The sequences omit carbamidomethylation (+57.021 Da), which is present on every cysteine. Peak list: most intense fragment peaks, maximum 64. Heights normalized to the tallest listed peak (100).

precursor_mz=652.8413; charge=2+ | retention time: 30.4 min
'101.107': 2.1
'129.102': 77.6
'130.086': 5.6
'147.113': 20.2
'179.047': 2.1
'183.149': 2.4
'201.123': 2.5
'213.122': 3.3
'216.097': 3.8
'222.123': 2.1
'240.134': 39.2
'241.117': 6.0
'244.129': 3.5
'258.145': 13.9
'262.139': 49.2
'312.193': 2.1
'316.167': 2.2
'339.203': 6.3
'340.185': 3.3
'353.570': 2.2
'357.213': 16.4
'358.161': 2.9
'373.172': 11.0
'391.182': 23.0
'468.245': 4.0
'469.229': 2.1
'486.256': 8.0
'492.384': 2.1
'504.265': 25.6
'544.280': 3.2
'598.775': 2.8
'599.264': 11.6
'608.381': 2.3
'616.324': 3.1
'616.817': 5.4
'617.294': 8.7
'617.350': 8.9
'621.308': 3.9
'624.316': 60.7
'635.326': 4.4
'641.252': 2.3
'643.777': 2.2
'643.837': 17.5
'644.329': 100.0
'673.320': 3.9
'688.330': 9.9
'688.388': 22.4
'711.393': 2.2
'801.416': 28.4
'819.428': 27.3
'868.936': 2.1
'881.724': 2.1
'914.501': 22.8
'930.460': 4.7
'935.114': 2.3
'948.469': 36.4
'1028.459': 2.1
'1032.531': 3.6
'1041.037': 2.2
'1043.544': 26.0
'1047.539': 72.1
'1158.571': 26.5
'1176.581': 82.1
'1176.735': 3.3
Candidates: {"KEVEMAIIEDK": "99%"}
Modified residues: none
Chemical formula: C56H97N13O20S
Precursor error: -1.0 ppm
Backbone bonds with an ion: 10 of 10
Peak labels:
mz,ion
101.107,a1
129.102,y1-18
130.086,y1-17
147.113,y1
240.134,b2-18
241.117,b2-17
244.129,y2-18
258.145,b2
262.139,y2
316.167,internal-MAI
339.203,b3-18
340.185,b3-17
357.213,b3
358.161,internal-EVE
373.172,y3-18
391.182,y3
468.245,b4-18
469.229,b4-17
486.256,b4
504.265,y4
617.294,b5
617.350,y5
643.837,precursor-18^2
644.329,precursor-17^2
688.330,b6
688.388,y6
801.416,b7
819.428,y7
914.501,b8
930.460,y8-18
948.469,y8
1043.544,b9
1047.539,y9
1158.571,b10
1176.581,y10

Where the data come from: The sample: run type: standard. Fragmentation was carried out by HCD. Origin: chemical peptide synthesis.